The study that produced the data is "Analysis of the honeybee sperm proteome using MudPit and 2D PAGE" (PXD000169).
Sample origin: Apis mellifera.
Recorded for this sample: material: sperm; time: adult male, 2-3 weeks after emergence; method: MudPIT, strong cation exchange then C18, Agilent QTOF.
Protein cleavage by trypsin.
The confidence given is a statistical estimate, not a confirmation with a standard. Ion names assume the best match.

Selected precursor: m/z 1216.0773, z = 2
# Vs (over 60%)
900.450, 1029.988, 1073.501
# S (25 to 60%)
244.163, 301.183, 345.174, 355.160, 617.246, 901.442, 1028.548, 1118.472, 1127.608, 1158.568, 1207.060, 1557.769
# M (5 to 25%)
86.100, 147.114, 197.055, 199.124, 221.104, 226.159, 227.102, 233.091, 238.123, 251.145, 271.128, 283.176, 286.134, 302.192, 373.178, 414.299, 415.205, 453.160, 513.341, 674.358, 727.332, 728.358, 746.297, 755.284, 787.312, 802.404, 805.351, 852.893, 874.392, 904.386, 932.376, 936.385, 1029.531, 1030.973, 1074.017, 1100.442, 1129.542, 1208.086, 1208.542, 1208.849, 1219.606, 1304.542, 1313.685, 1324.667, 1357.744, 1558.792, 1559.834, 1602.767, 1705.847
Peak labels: 147.114: y1, 226.159: y2-H2O, 227.102: internal-PE, 244.163: y2, 283.176: y3-H2O, 286.134: b3, 301.183: y3, 302.192: y3+i, 345.174: a4, 355.160: b4-H2O, 373.178: b4, 674.358: y6, 727.332: b7, 746.297: internal-PEQFDE, 852.893: y14^2, 874.392: b8, 900.450: y8, 901.442: y8+i, 1028.548: y9, 1029.988: y17^2, 1073.501: y18^2, 1074.017: y18^2+i, 1100.442: b10-H2O, 1118.472: b10, 1127.608: y10, 1158.568: y20^2, 1207.060: p-H2O^2, 1304.542: b11, 1313.685: y11, 1557.769: y13, 1558.792: y13+i
Proposed sequence: N[+0.9840]GISPEQFDEWVKPEEMIGPK - 99%
Elemental formula: C109H163N25O36S | Mass error: -0.5 ppm | Explained intensity: 69% | From protein: fumarate hydratase (LOC724321, A0A7M7MPS0) | Position in protein: 489-509 | Neutral mass: 2430.140 Da